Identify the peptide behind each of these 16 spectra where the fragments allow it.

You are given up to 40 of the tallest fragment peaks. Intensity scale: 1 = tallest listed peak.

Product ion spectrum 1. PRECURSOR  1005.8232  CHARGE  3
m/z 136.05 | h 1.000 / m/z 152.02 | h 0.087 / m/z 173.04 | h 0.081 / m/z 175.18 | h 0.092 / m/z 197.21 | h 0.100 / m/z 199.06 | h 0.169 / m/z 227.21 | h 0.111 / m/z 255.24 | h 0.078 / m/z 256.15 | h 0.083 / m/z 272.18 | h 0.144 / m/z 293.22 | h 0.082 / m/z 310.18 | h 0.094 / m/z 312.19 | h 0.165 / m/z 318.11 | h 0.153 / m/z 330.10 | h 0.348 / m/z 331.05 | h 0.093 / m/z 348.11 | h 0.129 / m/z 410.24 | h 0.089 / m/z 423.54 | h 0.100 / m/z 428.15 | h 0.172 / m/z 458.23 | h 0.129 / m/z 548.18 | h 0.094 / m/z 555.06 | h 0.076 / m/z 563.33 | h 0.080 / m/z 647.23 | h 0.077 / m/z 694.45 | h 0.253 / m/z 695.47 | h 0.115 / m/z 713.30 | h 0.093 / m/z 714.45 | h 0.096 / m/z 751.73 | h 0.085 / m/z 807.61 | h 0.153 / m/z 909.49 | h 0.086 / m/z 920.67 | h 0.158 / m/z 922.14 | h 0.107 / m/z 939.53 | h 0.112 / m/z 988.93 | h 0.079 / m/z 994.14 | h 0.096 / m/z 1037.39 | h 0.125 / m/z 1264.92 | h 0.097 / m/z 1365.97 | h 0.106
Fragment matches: -
Hits: no confident match

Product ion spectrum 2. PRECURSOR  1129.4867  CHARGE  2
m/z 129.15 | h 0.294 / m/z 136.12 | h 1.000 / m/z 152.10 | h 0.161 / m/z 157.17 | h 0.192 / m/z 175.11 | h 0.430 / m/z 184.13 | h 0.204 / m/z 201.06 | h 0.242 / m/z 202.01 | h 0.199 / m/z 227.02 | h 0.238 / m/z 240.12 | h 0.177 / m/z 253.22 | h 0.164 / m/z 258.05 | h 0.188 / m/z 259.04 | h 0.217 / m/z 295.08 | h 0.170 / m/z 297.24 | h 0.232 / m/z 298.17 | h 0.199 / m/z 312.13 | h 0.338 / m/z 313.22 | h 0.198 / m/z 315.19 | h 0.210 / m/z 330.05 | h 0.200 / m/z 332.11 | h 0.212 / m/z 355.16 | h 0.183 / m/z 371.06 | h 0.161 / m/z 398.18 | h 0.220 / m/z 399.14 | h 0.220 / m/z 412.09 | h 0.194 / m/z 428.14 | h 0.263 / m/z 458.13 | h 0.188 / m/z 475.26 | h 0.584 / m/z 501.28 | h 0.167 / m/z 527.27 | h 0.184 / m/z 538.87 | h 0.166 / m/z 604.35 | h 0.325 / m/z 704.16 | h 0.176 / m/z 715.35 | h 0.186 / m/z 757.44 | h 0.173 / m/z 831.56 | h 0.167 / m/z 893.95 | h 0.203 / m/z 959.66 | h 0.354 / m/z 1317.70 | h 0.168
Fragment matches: -
Hits: unidentified

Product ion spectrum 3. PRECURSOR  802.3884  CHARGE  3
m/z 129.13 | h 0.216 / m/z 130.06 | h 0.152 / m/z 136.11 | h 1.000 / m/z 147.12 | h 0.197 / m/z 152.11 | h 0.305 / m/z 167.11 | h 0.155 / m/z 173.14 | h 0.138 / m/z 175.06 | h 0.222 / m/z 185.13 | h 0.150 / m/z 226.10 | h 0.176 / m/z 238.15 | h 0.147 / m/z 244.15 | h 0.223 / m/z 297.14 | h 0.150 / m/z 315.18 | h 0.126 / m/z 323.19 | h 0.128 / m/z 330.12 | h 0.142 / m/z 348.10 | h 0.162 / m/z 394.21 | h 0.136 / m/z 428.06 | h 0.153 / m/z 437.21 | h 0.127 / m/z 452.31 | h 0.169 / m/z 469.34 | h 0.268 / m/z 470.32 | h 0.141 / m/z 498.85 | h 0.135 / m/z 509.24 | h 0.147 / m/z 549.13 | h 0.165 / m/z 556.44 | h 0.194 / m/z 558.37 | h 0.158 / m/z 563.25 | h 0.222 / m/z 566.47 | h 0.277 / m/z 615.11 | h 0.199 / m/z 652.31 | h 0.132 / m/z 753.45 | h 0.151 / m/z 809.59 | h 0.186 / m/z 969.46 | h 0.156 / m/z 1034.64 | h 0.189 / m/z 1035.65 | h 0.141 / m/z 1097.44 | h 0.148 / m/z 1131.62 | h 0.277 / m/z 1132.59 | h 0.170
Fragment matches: -
Hits: no confident match

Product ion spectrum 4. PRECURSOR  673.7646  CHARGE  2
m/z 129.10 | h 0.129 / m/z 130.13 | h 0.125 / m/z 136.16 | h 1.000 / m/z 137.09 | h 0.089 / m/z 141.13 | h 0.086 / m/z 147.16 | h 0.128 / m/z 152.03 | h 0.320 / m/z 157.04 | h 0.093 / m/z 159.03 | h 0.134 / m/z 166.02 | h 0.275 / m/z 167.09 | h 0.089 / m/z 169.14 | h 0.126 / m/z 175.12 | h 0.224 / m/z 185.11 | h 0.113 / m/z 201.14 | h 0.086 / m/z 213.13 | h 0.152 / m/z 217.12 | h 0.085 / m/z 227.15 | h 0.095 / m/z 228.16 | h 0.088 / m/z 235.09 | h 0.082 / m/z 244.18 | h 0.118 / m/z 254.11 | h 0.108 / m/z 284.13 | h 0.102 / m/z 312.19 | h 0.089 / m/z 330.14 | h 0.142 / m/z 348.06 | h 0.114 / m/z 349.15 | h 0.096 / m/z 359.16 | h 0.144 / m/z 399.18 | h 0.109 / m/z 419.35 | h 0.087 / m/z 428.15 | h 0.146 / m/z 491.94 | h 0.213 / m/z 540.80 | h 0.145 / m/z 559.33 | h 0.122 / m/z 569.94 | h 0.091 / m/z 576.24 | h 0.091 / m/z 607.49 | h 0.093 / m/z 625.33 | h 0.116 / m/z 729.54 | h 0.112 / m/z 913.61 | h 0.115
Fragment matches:
mz,ion
175.12,y1
359.16,y3
169.14,b2
157.04,y1-H2O
244.18,y2-H2O
428.15,y4-H3PO4
141.13,a2
559.33,y5-H3PO4 or b6-H2O
Hits:
1. APS(+79.97)PSGLMS(+79.97)PSR	90%
Molecular formula: C49H85N15O23P2S | Bonds covered: 3 of 11 | From protein: Calmodulin-regulated spectrin-associated protein 3 (Camsap3, Q80VC9) | Residues whose order the peaks leave open: A1-P2, S3-S9, P10-S11

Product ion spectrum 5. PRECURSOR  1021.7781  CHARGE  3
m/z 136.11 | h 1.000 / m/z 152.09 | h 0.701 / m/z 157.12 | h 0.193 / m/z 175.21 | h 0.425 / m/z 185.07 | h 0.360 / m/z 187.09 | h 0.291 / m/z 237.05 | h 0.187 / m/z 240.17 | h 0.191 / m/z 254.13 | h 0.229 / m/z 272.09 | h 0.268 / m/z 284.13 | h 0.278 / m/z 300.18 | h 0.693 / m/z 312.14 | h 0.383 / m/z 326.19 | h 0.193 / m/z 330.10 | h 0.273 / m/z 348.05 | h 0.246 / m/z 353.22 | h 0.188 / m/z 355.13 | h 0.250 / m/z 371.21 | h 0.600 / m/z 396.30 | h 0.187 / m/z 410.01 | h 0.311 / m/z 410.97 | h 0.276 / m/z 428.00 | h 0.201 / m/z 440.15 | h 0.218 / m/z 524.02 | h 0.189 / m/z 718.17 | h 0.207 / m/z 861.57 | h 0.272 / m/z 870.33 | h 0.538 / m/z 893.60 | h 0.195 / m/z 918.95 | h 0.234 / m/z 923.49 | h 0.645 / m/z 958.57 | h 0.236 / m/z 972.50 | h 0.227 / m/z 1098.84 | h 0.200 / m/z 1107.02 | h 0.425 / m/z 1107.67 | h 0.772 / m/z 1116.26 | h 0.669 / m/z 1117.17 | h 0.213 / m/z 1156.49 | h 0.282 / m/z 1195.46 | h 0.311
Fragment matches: -
Hits: unidentified

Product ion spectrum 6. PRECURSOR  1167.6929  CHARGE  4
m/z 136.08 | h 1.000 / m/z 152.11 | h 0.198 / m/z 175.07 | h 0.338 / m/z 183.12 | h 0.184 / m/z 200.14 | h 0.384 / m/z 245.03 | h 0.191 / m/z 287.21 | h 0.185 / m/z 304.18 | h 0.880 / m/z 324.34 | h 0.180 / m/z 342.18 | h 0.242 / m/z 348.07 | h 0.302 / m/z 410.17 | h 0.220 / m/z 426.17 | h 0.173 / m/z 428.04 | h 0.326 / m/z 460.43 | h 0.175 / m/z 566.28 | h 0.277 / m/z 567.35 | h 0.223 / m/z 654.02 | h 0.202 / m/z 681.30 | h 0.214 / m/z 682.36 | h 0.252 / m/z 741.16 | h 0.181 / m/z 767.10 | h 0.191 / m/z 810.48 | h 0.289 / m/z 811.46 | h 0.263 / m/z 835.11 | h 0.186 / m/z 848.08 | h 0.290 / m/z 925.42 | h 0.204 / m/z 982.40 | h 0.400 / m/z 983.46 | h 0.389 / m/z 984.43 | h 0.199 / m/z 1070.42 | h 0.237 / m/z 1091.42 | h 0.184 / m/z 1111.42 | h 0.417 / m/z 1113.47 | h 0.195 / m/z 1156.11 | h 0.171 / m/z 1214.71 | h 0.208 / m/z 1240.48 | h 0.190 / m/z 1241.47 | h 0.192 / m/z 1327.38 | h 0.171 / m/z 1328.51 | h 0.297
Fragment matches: -
Hits: no peptide assigned

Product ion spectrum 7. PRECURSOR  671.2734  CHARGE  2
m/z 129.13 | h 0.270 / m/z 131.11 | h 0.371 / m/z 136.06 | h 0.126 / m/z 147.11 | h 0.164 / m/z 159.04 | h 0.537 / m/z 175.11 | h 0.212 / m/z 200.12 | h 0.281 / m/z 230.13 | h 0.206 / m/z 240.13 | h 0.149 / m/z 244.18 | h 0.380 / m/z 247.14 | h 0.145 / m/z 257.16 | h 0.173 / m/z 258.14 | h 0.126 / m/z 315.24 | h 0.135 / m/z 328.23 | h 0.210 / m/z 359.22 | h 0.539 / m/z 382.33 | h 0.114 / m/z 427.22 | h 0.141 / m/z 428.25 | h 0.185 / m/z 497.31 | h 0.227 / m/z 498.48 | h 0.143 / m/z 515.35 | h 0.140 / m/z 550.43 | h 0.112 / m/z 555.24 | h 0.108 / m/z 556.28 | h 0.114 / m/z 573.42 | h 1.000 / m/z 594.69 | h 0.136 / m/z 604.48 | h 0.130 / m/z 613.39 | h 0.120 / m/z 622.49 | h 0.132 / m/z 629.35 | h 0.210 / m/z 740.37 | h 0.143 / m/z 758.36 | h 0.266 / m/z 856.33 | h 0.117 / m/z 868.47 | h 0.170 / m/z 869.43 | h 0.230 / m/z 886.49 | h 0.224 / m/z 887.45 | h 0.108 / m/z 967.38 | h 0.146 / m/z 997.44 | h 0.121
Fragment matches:
mz,ion
175.11,y1
359.22,y3
613.39,y5
856.33,y7
159.04,b2
230.13,b3
244.18,y2-H2O
428.25,y4-H3PO4
515.35,y5-H3PO4
629.35,y6-H3PO4
315.24,y6-H3PO4++
758.36,y7-H3PO4
886.49,y8-H3PO4
967.38,y8-NH3
131.11,a2
622.49,parent-H3PO4++
887.45,y8-H3PO4 isotope
Hits:
1. SAAQQENSS(+79.97)PSR	75%
2. SAAQQENS(+79.97)SPSR	20%
From protein: CDKN2A-interacting protein (Cdkn2aip, Q8BI72)

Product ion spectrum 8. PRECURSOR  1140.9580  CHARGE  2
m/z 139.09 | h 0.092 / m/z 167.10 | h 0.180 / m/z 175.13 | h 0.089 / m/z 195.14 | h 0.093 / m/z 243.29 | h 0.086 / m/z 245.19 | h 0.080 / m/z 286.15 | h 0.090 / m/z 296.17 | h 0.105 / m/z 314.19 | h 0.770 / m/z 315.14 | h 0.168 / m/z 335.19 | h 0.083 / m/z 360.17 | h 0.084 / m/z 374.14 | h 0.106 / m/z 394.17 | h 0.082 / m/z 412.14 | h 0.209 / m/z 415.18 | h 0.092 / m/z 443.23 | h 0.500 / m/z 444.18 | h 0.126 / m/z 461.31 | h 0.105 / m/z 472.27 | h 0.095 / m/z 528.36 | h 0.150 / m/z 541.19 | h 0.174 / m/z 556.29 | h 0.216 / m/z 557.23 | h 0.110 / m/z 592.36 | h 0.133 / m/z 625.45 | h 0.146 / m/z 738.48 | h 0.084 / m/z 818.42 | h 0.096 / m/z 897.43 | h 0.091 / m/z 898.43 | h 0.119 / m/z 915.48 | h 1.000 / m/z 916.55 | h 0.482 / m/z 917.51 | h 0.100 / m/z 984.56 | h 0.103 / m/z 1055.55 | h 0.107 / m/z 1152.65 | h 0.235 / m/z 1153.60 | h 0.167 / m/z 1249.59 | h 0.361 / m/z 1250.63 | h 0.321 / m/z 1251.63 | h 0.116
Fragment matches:
mz,ion
175.13,y1
360.17,y3
461.31,y4
592.36,y5
818.42,y7
915.48,y8
1250.63,y11
412.14,b3
541.19,b4
286.15,y2-NH3
897.43,y8-H2O
898.43,y8-NH3
984.56,y9-H3PO4
1055.55,y10-H3PO4
528.36,y10-H3PO4++
1152.65,y11-H3PO4
1249.59,y12-H3PO4
625.45,y12-H3PO4++
167.10,b2-H3PO4
314.19,b3-H3PO4
394.17,b3-H2O
443.23,b4-H3PO4
556.29,b5-H3PO4
444.18,b4-H3PO4 isotope
916.55,y8 isotope
1251.63,y11 isotope
Hits:
1. S(+79.97)PFEIIS(+79.97)PPAS(+79.97)PPEMTGQR	99%
Molecular formula: C90H144N23O38P3S | Bonds covered: 9 of 18 | From protein: Microtubule-associated protein 1A (Map1a, Q9QYR6) | Residues whose order the peaks leave open: S1-F3, I5-P8, P9-S11, P13-E14, G17-Q18

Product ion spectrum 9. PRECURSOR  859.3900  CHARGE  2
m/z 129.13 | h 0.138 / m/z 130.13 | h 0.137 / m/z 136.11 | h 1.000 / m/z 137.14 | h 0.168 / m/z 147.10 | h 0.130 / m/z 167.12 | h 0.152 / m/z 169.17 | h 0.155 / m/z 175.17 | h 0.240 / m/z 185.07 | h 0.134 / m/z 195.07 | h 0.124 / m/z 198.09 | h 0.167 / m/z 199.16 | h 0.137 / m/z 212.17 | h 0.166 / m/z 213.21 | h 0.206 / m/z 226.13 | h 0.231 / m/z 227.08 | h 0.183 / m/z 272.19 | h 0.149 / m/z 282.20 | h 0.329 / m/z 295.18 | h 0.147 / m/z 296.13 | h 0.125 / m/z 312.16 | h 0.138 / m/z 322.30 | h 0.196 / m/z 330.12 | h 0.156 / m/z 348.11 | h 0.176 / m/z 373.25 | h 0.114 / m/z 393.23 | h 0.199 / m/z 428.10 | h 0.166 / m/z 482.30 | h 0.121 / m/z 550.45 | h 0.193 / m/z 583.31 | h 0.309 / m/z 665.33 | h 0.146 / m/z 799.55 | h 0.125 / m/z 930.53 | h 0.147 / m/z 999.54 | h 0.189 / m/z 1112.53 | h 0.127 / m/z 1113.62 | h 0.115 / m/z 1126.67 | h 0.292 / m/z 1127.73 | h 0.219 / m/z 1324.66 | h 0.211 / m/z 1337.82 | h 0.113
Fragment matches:
mz,ion
175.17,y1
272.19,y2
482.30,y4
583.31,y5
799.55,y7
930.53,y8
1126.67,y10
1337.82,y12
167.12,b2-H3PO4
282.20,b3-H3PO4
1127.73,y10 isotope
Hits:
1. S(+79.97)PDPNPVMTDTPIPR selected as M+1	99%
Molecular formula: C70H114N19O27PS | Bonds covered: 8 of 14 | From protein: Neogenin (Neo1, P97798) | Residues whose order the peaks leave open: S1-D3, P4-N5, P6-V7, T9-D10, P12-I13

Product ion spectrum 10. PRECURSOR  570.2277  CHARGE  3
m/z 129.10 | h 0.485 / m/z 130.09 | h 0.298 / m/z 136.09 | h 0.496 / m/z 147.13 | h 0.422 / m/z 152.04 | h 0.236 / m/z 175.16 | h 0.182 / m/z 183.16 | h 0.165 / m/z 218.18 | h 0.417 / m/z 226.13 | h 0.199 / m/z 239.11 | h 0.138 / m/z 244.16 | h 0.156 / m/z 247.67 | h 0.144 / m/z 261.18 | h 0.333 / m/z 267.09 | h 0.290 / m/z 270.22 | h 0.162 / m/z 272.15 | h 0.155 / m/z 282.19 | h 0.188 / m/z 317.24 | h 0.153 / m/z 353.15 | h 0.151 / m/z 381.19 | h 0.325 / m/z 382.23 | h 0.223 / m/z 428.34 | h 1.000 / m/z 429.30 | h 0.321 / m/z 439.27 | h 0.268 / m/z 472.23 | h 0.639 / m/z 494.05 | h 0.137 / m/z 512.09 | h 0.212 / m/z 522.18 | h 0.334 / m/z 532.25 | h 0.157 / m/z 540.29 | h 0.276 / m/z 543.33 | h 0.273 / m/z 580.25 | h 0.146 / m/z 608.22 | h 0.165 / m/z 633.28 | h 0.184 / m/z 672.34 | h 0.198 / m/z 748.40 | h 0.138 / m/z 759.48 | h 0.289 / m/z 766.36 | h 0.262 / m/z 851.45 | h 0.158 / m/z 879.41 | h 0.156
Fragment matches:
mz,ion
147.13,y1
218.18,y2
428.34,y4
543.33,y5
272.15,y5++
672.34,y6
759.48,y7
267.09,b2
439.27,b4
540.29,b5
129.10,y1-H2O
472.23,y9-H3PO4++
522.18,b5-H2O
239.11,a2
429.30,y4 isotope
Hits:
1. HEDGTQS(+79.97)DSEDPLAK	90%
2. HEDGTQSDS(+79.97)EDPLAK	5%
Molecular formula: C65H102N19O33P | Bonds covered: 9 of 14 | From protein: Centrosomal protein of 170 kDa protein B (Cep170b, Q80U49) | Residues whose order the peaks leave open: H1-E2, D3-G4, Q6-D8, P12-L13

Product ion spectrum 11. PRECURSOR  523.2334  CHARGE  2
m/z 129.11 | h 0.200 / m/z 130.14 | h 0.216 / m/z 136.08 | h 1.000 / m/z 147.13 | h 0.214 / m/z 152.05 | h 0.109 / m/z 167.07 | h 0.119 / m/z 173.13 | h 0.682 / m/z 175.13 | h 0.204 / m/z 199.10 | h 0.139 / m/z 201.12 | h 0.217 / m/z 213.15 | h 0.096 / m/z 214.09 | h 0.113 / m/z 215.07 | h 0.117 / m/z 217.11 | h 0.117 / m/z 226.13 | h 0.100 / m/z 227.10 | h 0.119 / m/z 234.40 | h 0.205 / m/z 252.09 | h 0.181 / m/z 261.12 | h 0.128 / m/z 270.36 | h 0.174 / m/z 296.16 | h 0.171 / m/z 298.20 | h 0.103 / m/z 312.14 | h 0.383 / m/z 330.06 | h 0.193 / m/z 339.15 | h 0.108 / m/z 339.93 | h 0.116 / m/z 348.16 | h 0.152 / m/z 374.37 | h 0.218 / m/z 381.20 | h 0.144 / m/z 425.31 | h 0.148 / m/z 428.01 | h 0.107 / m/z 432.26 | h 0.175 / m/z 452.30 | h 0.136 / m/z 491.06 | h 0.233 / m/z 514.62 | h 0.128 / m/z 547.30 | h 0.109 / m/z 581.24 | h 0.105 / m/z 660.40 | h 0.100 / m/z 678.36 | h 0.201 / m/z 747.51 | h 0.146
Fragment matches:
mz,ion
147.13,y1
381.20,y3
452.30,y4
581.24,y5
678.36,y6
339.93,y6++
201.12,b2
129.11,y1-H2O
130.14,y1-NH3
217.11,y2-NH3
374.37,y7-H3PO4++
173.13,a2
Hits:
1. SLS(+79.97)PEAFSK	99%
Molecular formula: C43H69N10O18P | Bonds covered: 6 of 8 | From protein: Protein unc-80 homolog (Unc80, Q8BLN6) | Residues whose order the peaks leave open: S1-L2, F7-S8

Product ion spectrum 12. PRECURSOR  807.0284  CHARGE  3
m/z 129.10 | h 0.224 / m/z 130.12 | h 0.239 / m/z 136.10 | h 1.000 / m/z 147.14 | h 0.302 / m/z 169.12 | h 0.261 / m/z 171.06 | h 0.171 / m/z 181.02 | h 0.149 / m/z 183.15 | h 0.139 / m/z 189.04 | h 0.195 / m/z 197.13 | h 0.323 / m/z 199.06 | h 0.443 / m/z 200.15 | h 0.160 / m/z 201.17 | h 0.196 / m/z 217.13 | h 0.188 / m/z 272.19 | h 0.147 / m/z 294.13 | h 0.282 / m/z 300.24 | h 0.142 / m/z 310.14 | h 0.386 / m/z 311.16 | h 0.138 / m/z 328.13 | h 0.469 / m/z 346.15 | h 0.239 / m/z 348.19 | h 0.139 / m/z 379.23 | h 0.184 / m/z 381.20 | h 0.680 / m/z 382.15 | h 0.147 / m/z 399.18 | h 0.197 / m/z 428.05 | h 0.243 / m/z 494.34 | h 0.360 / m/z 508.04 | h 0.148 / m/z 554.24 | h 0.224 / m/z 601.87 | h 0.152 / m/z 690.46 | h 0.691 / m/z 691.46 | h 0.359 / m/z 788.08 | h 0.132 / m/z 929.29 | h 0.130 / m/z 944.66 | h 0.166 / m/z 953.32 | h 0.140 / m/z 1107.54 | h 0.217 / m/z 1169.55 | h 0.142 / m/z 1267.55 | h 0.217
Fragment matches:
mz,ion
147.14,y1
294.13,y2
381.20,y3
494.34,y4
690.46,y6
217.13,b2
346.15,b3
129.10,y1-H2O
130.12,y1-NH3
1169.55,y10-NH3
199.06,b2-H2O
328.13,b3-H2O
399.18,b4-H2O
189.04,a2
382.15,y3 isotope
691.46,y6 isotope
Hits:
1. ESEAQDSVSRGSDDS(+79.97)VPVISFK	40%
2. ESEAQDSVSRGS(+79.97)DDSVPVISFK	20%
3. ESEAQDSVS(+79.97)RGSDDSVPVISFK	20%
4. ESEAQDS(+79.97)VSRGSDDSVPVISFK	10%
From protein: Ribosomal protein S6 kinase delta-1 (Rps6kc1, Q8BLK9)

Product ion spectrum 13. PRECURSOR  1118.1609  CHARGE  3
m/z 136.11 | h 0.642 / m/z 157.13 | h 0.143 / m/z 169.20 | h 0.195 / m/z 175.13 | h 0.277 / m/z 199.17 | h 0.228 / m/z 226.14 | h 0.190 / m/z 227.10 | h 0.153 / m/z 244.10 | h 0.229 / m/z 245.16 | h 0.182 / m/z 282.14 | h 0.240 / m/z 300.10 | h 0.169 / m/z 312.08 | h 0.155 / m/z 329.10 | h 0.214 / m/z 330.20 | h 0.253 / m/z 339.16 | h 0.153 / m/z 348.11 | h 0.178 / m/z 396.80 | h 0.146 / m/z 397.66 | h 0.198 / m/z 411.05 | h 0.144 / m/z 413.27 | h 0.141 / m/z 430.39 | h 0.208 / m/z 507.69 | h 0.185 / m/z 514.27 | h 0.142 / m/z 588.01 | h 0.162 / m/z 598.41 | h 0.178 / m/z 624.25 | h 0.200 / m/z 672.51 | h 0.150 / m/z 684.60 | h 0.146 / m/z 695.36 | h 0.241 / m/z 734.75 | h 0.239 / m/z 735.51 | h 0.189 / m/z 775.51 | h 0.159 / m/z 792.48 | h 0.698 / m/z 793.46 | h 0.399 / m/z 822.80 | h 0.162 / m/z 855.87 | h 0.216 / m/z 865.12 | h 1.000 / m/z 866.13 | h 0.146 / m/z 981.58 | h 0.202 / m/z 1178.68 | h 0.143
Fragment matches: -
Hits: no peptide assigned

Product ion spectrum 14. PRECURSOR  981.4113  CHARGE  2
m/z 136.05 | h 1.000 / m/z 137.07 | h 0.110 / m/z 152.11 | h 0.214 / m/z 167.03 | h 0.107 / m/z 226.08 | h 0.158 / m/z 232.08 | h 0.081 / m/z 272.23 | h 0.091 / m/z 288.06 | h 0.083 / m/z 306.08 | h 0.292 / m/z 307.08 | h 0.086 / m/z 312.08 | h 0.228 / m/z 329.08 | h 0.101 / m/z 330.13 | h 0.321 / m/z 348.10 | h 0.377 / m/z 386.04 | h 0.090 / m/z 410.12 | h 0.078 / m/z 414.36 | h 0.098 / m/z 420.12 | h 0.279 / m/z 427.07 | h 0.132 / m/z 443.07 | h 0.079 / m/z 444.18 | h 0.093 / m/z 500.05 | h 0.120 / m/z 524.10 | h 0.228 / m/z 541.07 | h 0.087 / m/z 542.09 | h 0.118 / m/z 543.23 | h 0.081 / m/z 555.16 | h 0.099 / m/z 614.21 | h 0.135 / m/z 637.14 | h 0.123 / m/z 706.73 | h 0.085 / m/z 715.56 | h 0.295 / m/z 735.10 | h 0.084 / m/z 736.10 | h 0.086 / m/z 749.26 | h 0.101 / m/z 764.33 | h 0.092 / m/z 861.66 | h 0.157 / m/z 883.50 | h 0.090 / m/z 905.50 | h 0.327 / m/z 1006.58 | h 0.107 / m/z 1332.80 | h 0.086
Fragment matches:
mz,ion
272.23,y2
414.36,y4
905.50,y8
1006.58,y9
1332.80,y12
715.56,y13++
348.10,b3-H2O
Hits:
1. TS(+79.97)PS(+79.97)PPTQTPHQEAAPR	40%
2. T(+79.97)S(+79.97)PSPPTQTPHQEAAPR	20%
3. T(+79.97)SPS(+79.97)PPTQTPHQEAAPR	20%
4. another sequence or form	20%

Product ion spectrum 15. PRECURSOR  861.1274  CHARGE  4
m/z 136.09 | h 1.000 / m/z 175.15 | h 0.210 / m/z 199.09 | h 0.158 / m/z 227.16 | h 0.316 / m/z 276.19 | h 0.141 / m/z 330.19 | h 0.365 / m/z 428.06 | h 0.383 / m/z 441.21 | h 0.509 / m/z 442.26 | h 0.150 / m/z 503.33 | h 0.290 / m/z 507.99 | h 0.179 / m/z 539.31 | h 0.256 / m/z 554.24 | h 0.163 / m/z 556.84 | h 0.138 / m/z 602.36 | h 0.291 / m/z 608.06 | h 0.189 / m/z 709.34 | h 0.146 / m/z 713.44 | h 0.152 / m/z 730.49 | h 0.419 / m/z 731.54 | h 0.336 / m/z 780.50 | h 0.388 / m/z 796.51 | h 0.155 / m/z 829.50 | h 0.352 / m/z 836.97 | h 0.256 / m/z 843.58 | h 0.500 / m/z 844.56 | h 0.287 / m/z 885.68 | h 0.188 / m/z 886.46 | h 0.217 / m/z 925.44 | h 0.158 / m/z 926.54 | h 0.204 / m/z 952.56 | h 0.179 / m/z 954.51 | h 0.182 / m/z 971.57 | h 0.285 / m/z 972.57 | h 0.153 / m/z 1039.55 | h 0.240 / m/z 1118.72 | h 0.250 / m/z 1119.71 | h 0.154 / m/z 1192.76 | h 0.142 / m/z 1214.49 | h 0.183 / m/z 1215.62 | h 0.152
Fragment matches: -
Hits: unassigned

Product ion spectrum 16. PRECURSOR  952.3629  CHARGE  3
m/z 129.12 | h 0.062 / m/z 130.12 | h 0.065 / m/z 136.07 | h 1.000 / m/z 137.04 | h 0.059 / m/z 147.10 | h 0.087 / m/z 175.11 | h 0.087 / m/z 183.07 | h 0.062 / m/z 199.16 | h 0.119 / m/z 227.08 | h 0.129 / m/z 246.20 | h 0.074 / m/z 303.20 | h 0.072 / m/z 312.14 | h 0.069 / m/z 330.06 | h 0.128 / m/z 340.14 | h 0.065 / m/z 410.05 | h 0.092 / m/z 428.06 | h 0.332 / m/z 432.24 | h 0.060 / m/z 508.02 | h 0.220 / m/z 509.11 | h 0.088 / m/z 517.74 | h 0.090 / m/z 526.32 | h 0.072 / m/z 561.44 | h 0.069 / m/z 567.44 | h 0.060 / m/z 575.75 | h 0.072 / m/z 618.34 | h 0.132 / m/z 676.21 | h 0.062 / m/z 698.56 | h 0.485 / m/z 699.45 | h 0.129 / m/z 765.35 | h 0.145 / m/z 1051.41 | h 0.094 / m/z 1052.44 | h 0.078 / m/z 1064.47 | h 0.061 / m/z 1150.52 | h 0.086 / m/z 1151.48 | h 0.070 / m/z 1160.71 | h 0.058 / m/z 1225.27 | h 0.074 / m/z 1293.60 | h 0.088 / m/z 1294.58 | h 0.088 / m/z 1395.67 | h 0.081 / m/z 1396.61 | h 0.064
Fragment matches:
mz,ion
175.11,y1
303.20,y2
432.24,y3
561.44,y4
618.34,y5
765.35,y6
340.14,b3
227.08,b4++
567.44,b5
1064.47,y9-H3PO4
676.21,b11-H3PO4++
183.07,a2
312.14,a3
Hits:
1. LPELNWRS(+79.97)DEEDEDS(+79.97)DFGEEQR	99%
Molecular formula: C112H165N31O53P2 | Bonds covered: 9 of 21 | From protein: Glycerol-3-phosphate acyltransferase 1, mitochondrial (Gpam, Q61586) | Residues whose order the peaks leave open: L1-E3, W6-D16

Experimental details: The biological material was derived from Mus musculus. The mass spectrometer used for acquisition was Orbitrap Fusion Lumos. Fragment m/z values are accurate only to about 0.5.